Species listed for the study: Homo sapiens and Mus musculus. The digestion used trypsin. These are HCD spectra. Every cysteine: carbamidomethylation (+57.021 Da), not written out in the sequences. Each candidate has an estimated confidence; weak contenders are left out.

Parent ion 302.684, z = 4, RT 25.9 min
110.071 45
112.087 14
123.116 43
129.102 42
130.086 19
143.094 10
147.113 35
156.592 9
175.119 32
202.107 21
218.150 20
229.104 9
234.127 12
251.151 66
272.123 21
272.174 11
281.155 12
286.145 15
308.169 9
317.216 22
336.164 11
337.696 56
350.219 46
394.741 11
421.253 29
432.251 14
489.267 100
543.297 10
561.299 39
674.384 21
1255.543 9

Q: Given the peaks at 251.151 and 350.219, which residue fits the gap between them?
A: Difference 99.068, in line with valine (V) (residue mass 99.068).

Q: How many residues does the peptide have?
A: Length: 10 residues.

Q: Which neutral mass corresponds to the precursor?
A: In daltons, 1206.707, from (m/z − 1.00728) × 4.

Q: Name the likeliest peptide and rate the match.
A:
1. LHVAILEREK - 99%

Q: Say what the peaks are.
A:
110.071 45 Imm-H
112.087 14 Imm-R-NH3
123.116 43 unassigned
129.102 42 y1-H2O+
130.086 19 y1-NH3+
143.094 10 unassigned
147.113 35 y1+
156.592 9 unassigned
175.119 32 unassigned
202.107 21 unassigned
218.150 20 unassigned
229.104 9 unassigned
234.127 12 unassigned
251.151 66 b2+
272.123 21 unassigned
272.174 11 unassigned
281.155 12 y4++
286.145 15 unassigned
308.169 9 int HVA
317.216 22 unassigned
336.164 11 unassigned
337.696 56 y5++
350.219 46 b3+
394.741 11 unassigned
421.253 29 b4+
432.251 14 unassigned
489.267 100 unassigned
543.297 10 unassigned
561.299 39 y4+
674.384 21 y5+
1255.543 9 unassigned

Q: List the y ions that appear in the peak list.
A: y1, y4 and y5.

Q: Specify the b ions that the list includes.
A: b2, b3 and b4.

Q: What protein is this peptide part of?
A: Plectin (PLEC, Q15149, Homo sapiens), residues 510 to 519 (other genes whose proteins hold it: 1).

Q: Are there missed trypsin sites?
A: 1; cleavage was missed after R8.